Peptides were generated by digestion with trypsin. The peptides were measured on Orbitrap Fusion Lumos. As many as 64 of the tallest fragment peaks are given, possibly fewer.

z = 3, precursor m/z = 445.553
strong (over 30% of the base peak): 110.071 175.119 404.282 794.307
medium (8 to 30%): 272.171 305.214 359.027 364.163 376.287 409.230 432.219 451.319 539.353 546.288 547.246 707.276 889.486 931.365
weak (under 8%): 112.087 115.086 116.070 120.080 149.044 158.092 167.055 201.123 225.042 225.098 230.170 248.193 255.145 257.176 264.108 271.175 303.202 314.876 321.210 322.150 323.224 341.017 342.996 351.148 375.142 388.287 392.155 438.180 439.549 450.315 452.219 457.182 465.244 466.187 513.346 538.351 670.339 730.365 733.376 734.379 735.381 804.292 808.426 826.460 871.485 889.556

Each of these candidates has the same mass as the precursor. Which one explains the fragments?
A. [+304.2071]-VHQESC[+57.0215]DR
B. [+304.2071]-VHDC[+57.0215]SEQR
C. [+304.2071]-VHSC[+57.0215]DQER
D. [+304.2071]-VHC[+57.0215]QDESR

[+304.2071]-VHSC[+57.0215]DQER, listed as C. Number of matched b and y ions: 6 for A, 8 for B, 10 for C and 6 for D.

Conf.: confident
Interpreted peaks: 110.071 is immonium H, 112.087 is immonium R-NH3, 158.092 is y1-NH3, 175.119 is y1, 225.098 is internal HS, 271.175 is b2(2+), 305.214 is cleaved tag, 376.287 is a1, 404.282 is b1, 432.219 is y3, 439.549 is precursor-H2O(3+), 452.219 is b5(2+), 457.182 is y7-H2O(2+), 466.187 is y7(2+), 513.346 is a2, 547.246 is y4, 707.276 is y5, 794.307 is y6, 931.365 is y7